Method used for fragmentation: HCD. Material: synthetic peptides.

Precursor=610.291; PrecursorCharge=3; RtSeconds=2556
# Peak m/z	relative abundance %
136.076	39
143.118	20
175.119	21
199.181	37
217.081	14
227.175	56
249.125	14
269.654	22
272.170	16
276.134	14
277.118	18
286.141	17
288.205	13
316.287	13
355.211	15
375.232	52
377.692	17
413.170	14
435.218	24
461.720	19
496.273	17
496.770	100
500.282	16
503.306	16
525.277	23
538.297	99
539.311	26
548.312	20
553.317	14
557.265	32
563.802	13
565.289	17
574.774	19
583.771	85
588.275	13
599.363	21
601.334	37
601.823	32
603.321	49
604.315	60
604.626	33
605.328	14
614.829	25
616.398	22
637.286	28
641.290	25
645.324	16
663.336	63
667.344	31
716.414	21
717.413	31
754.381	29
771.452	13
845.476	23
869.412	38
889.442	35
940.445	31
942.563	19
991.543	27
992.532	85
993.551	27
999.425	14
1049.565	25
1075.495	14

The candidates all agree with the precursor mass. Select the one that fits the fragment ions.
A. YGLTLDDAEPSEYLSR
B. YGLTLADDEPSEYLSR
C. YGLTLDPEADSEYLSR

Option C, YGLTLDPEADSEYLSR. b and y ions that find a matching peak: 13 for A, 11 for B and 16 for C.

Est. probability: 99%
Interpreted peaks: y_1 = 175.119, y_3 = 375.232, y_4 = 538.297, y_4++ = 269.654, y_5 = 667.344, y_6 = 754.381, y_6++ = 377.692, y_7 = 869.412, y_8 = 940.445, y_10++ = 583.771, y_11++ = 641.290, b_4 = 435.218, b_5 = 548.312, b_6 = 663.336, b_8 = 889.442, b_10 = 1075.495, y_8-H2O++ = 461.720, y_10-H2O++ = 574.774, b_6-H2O = 645.324, precursor-NH3+++ = 604.626, internal DPEA = 413.170, Y immonium = 136.076